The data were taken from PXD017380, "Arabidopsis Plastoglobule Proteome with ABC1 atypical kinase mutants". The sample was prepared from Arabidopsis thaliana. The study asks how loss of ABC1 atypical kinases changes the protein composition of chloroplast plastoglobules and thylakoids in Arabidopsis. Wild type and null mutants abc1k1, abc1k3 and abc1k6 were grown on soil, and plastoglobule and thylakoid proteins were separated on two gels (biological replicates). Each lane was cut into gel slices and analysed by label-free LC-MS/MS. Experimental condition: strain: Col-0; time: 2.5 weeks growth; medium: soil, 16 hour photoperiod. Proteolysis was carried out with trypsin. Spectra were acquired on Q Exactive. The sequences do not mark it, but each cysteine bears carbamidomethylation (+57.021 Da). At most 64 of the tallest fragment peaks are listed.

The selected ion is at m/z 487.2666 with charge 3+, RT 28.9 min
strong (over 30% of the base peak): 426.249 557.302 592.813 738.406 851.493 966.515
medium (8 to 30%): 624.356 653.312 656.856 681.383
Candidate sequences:
1) FKAFDLGGHQIAR (0.99)
Mods: none
Error: +3.3 ppm
Share of listed intensity explained: 95%
Order taken from the database: H9-R13
Ions assigned:
ion	m/z
y8++	426.25
y10++	557.30
y11++	592.81
y5	624.36
y12++	656.86
y6	681.38
y7	738.41
y8	851.49
y9	966.52